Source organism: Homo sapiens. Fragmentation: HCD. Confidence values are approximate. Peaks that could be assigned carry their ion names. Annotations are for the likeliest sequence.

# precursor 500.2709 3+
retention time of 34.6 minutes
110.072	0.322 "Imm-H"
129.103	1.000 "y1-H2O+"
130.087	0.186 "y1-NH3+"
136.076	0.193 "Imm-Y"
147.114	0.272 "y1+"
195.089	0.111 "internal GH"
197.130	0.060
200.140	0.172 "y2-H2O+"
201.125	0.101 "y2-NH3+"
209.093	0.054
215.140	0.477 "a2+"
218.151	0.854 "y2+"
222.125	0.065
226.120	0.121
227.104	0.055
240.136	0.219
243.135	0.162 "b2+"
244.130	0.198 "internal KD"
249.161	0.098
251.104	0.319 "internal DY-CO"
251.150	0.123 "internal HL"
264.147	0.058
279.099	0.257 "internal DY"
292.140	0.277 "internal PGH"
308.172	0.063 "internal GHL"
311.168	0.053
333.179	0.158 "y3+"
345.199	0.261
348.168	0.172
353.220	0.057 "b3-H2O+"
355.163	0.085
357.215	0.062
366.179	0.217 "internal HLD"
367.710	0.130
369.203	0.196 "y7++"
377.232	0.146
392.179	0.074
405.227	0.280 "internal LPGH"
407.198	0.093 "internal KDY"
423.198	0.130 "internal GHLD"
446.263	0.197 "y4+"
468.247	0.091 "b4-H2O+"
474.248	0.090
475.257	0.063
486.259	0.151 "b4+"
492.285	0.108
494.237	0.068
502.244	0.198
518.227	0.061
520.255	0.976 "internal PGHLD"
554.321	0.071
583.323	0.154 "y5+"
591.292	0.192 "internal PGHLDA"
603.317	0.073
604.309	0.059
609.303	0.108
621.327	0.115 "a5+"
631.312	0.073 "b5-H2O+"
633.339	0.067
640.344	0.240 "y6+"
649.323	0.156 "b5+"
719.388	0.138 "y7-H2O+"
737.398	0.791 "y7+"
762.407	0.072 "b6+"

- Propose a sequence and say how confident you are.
  LEKDYLPGHLDAK
Conf.: 0.99

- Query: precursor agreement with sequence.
  That is an error of +5.4 ppm, since the calculated m/z is 500.2682.

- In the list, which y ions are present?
  y1, y2, y3, y4, y5, y6 and y7.

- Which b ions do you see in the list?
  b2, b4, b5 and b6.

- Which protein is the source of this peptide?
  Izumo sperm-egg fusion protein 1 (IZUMO1, Q8IYV9), residues 36 to 48.